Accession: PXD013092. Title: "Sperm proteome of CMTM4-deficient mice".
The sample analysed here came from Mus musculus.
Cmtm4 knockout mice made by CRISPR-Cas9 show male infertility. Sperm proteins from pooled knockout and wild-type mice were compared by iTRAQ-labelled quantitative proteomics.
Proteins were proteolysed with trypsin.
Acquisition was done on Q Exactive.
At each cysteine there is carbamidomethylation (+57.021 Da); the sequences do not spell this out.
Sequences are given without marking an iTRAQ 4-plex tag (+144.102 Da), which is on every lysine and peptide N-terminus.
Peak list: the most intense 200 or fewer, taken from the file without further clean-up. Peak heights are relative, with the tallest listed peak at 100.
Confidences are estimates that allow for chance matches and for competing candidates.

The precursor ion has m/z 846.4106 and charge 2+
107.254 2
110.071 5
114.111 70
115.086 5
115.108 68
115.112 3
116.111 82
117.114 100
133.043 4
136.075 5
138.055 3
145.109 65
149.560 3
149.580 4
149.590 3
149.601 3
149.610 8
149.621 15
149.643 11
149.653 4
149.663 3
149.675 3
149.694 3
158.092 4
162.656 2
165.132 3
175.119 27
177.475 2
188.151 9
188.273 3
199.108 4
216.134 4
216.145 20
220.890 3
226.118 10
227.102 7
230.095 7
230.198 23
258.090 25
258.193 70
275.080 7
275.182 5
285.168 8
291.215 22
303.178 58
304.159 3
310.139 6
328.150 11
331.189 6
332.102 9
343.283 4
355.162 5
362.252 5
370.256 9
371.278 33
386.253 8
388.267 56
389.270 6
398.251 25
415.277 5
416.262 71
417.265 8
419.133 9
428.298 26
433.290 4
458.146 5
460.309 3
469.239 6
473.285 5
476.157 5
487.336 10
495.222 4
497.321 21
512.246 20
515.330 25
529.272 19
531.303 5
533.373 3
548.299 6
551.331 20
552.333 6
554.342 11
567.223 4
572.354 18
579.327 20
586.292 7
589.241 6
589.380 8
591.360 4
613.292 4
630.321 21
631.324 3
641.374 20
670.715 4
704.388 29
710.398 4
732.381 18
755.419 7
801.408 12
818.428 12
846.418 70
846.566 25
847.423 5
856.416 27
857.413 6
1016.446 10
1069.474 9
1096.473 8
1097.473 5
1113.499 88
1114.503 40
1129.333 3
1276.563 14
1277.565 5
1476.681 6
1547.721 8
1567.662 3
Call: ASLYPCPETPQER
Certainty: 99%
Monoisotopic mass: 1690.8107 Da
Mass error: -2.4 ppm
Bond coverage: 10 of 12
Protein: V-type proton ATPase 116 kDa subunit a 1 (Atp6v0a1, Q9Z1G4)
Residues: 249-261
Precursor neutral mass: 1690.807 Da
Order taken from the database: P7-E8, P10-Q11
Peak assignments:
| m/z | ion |
|---|---|
| 114.111 | tag reporter |
| 115.108 | tag reporter |
| 115.112 | tag reporter |
| 116.111 | tag reporter |
| 117.114 | tag reporter |
| 133.043 | imm. C(cam) |
| 136.075 | imm. Y |
| 145.109 | intact tag |
| 158.092 | y1-17 |
| 175.119 | y1 |
| 188.151 | a1 |
| 199.108 | internal TP |
| 216.145 | b1 |
| 226.118 | internal PQ |
| 227.102 | internal PE |
| 230.095 | internal PC-28 |
| 258.090 | internal PC |
| 275.182 | a2 |
| 285.168 | b2-18 |
| 303.178 | b2 |
| 304.159 | y2 |
| 310.139 | internal PET-18 |
| 328.150 | internal PET |
| 355.162 | internal PQE |
| 388.267 | a3 |
| 389.270 | a3 isotope |
| 398.251 | b3-18 |
| 416.262 | b3 |
| 417.265 | b3 isotope |
| 512.246 | y4-17 |
| 529.272 | y4 |
| 551.331 | a4 |
| 552.333 | a4 isotope |
| 579.327 | b4 |
| 613.292 | y5-17 |
| 630.321 | y5 |
| 631.324 | y5 isotope |
| 846.418 | parent(2+) |
| 856.416 | y7 |
| 857.413 | y7 isotope |
| 1016.446 | y8 |
| 1096.473 | y9-17 |
| 1097.473 | y9-17 isotope |
| 1113.499 | y9 |
| 1114.503 | y9 isotope |
| 1276.563 | y10 |
| 1277.565 | y10 isotope |
| 1476.681 | y12 |